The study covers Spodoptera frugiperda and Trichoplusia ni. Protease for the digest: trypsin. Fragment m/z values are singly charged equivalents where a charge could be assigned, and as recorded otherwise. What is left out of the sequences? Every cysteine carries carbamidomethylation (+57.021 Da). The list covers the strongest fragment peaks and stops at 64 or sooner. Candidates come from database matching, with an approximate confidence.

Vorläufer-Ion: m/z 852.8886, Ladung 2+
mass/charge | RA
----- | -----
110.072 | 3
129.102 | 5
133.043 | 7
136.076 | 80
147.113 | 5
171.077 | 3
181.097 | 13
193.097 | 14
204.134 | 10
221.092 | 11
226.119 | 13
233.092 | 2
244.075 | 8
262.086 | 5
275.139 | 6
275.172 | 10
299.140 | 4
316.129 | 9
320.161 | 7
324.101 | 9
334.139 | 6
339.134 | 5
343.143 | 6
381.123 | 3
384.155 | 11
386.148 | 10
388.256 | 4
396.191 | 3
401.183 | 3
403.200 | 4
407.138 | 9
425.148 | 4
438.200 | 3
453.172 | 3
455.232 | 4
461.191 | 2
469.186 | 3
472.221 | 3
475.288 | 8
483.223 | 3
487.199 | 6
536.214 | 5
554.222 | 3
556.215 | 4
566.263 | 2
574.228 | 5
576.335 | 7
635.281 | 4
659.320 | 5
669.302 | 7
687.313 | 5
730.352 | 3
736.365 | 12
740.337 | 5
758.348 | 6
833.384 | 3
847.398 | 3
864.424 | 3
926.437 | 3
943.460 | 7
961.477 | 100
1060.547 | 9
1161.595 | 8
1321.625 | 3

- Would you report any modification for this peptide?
  None to report.

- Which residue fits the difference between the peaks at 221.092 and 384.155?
  Difference 163.063, in line with tyrosine (Y) (residue mass 163.063).

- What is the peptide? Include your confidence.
  GYYCTVPQCTSLAGK
Conf.: almost certain

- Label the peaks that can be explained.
  y1-H2O at 129.102 | imm C(cam) at 133.043 | imm Y at 136.076 | y1 at 147.113 | a2 at 193.097 | y2 at 204.134 | b2 at 221.092 | int. PQ at 226.119 | int. CT-H2O at 244.075 | int. CT at 262.086 | y3 at 275.172 | int. YC at 324.101 | b3 at 384.155 | int. PQC at 386.148 | y4 at 388.256 | int. YCT-H2O at 407.138 | int. YCT at 425.148 | y5 at 475.288 | int. PQCT at 487.199 | int. PQCTS at 574.228 | y6 at 576.335 | int. PQCTSL at 687.313 | y7 at 736.365 | y8-NH3 at 847.398 | y8 at 864.424 | y9-H2O at 943.460 | y9 at 961.477 | y10 at 1060.547 | y11 at 1161.595 | y12 at 1321.625

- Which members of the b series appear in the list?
  b2 and b3.